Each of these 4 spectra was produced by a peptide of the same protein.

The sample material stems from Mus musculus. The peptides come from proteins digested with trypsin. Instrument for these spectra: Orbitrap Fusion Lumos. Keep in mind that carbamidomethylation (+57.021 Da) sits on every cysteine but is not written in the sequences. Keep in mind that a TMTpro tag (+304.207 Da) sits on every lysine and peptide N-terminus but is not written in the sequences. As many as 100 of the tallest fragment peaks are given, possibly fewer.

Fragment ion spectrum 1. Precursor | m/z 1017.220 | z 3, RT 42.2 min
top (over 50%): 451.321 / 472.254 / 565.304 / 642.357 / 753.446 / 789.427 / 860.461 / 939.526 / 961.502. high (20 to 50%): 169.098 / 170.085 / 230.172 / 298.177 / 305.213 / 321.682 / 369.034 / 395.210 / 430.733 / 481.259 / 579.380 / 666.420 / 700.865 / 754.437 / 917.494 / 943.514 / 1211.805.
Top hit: AEHFATPAVGDSVQPSLVWSSQK [99%]
Ions assigned:
internal PA 169.098
internal PSL 298.177
cleaved tag 305.213
b(3)++ 321.682
b(5)++ 430.733
y(1) 451.321
b(6)-H2O++ 472.254
b(6)++ 481.259
b(8)++ 565.304
y(2) 579.380
b(3) 642.357
y(3) 666.420
b(11)++ 700.865
y(4) 753.446
b(4) 789.427
b(5) 860.461
y(5) 939.526
b(6) 961.502

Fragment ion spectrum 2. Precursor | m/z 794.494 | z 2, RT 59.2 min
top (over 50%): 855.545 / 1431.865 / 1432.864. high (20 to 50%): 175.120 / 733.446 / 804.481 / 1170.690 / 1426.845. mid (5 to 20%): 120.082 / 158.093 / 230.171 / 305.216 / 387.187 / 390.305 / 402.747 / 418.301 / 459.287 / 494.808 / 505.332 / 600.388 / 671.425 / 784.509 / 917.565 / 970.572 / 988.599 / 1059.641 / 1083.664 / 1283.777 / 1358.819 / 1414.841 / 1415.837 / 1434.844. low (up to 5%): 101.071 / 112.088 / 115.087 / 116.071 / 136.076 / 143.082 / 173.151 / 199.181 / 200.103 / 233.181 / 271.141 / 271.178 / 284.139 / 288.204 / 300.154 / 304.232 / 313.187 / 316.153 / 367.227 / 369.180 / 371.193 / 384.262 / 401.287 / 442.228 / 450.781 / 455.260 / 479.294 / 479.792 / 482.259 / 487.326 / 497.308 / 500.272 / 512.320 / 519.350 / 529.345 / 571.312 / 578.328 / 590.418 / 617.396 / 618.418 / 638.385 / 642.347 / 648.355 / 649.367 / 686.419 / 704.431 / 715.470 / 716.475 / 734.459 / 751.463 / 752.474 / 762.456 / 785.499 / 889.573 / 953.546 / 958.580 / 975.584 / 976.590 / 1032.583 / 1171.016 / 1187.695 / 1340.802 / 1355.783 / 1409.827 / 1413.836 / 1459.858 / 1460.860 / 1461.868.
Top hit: LSIDAIAAQLLR [99%]
Ions assigned:
immonium Q 101.071
immonium R-NH3 112.088
internal AA-CO 115.087
internal AA 143.082
y(1)-NH3 158.093
y(1) 175.120
internal AQ 200.103
internal AAQ 271.141
y(2)-NH3 271.178
y(2) 288.204
internal IDA 300.154
cleaved tag 305.216
internal AQL 313.187
internal SID 316.153
internal DAIA 371.193
y(3)-NH3 384.262
internal SIDA 387.187
a(1) 390.305
y(3) 401.287
b(1) 418.301
b(2)-H2O 487.326
b(2) 505.332
y(4)-NH3 512.320
y(4) 529.345
a(3) 590.418
y(5) 600.388
b(3) 618.418
y(6) 671.425
b(4) 733.446
y(7) 784.509
parent-H2O++ 785.499
b(5) 804.481
y(8) 855.545
a(6) 889.573
b(6) 917.565
y(9)-NH3 953.546
y(9) 970.572
b(7) 988.599
b(8) 1059.641
y(10) 1083.664
y(11) 1170.690
b(9) 1187.695
b(10)-NH3 1283.777

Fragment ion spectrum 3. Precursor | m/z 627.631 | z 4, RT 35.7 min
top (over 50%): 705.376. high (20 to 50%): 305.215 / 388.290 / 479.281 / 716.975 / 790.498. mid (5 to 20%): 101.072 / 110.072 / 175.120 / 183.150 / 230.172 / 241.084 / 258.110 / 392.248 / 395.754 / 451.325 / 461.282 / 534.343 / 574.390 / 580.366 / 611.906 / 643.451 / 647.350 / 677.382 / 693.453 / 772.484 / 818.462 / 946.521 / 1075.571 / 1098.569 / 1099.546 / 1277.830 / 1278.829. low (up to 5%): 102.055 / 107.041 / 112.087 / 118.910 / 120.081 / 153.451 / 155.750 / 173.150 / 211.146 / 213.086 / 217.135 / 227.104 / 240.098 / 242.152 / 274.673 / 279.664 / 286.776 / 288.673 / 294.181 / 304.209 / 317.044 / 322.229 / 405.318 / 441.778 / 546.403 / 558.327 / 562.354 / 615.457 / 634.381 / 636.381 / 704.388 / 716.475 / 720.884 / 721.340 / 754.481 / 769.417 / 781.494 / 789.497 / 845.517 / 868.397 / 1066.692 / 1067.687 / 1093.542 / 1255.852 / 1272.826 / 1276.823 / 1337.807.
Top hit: SSPEIQEPIKPLEK [99%]
Ions assigned:
immonium Q 101.072
immonium E 102.055
internal PI-CO 183.150
internal PI 211.146
internal PE 227.104
internal QE-H2O 240.098
internal IQ 242.152
internal QE 258.110
cleaved tag 305.215
b(1) 392.248
y(4)++ 395.754
y(1) 451.325
b(2) 479.281
b(3)-H2O 558.327
y(2)-H2O 562.354
y(2) 580.366
y(5)++ 611.906
internal PIK 643.451
a(4) 677.382
y(3) 693.453
b(4) 705.376
y(7)++ 716.975
y(4)-H2O 772.484
y(8)++ 781.494
y(4) 790.498
b(5) 818.462
y(9)++ 845.517
b(6) 946.521
b(7) 1075.571

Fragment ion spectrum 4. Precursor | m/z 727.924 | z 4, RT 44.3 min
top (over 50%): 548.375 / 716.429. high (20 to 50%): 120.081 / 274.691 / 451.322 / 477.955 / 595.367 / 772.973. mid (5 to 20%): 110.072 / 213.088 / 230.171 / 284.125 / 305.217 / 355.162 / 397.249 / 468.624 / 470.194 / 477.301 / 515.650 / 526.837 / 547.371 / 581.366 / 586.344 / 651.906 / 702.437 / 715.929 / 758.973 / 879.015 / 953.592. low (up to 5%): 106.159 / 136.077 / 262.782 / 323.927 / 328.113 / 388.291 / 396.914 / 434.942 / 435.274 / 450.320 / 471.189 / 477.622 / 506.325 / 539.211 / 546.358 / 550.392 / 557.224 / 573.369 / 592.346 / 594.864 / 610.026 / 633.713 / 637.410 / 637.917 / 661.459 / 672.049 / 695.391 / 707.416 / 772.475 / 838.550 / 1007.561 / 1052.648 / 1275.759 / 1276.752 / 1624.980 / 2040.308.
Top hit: TKDVHLEIPDAADSFIPK [99%]
Ions assigned:
immonium H 110.072
immonium F 120.081
internal PD 213.088
y(2)++ 274.691
internal PDA 284.125
cleaved tag 305.217
internal PDAA 355.162
b(5)+++ 397.249
b(6)+++ 434.942
y(1) 451.322
internal PDAAD 470.194
b(3)++ 477.301
b(7)+++ 477.955
b(8)+++ 515.650
b(4)++ 526.837
y(2) 548.375
internal PDAADS 557.224
b(10)+++ 586.344
b(5)++ 595.367
b(11)+++ 610.026
b(6)++ 651.906
y(3) 661.459
b(13)+++ 672.049
b(7)-H2O++ 707.416
b(7)++ 716.429
b(8)++ 772.973
b(10)++ 879.015
b(3) 953.592
b(13)++ 1007.561
b(9)-NH3 1624.980

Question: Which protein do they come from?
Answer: RAB11-binding protein RELCH (Relch, Q148V7).

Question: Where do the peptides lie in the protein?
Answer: LSIDAIAAQLLR (92-103), SSPEIQEPIKPLEK (243-256), AEHFATPAVGDSVQPSLVWSSQK (392-414), TKDVHLEIPDAADSFIPK (433-450).

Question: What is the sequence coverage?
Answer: 67 of its 1216 residues (6%).